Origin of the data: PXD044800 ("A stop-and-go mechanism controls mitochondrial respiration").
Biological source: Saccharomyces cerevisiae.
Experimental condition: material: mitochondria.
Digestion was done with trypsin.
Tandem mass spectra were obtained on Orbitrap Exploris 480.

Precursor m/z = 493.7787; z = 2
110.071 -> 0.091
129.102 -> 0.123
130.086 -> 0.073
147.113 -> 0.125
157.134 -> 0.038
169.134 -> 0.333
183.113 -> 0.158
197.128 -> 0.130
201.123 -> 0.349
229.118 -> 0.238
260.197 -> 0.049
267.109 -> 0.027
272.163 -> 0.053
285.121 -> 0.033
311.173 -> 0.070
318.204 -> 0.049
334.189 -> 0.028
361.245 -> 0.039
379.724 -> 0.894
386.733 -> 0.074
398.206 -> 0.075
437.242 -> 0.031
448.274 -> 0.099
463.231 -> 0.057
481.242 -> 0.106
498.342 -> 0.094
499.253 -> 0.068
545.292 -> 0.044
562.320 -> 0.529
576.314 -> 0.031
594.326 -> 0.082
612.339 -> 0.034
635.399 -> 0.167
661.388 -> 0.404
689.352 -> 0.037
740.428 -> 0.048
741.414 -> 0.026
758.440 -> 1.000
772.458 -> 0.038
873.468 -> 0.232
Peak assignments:
  147.113 y1
  260.197 y2
  361.245 y3
  448.274 y4
  562.320 y5
  661.388 y6
  758.440 y7
  379.724 y7 2+
  873.468 y8
  437.242 y8 2+
  229.118 b2
  129.102 y1-H2O
  130.086 y1-NH3
  545.292 y5-NH3
  740.428 y7-H2O
  741.414 y7-NH3
  201.123 a2
  169.134 internal PV-CO
  197.128 internal PV
  311.173 internal PVN
  398.206 internal PVNS
  499.253 internal PVNST
  612.339 internal PVNSTL
Likeliest peptide: IDPVNSTLK (confidence 99%)
Chemical formula: C43H75N11O15; Calculated mass: 985.5444 Da; Mass error: -1.6 ppm; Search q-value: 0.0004; Protein: D-lactate dehydrogenase [cytochrome] 1, mitochondrial (DLD1, P32891); Position in protein: 83-91; Organism: Saccharomyces cerevisiae; Order not fixed by the main ion series: none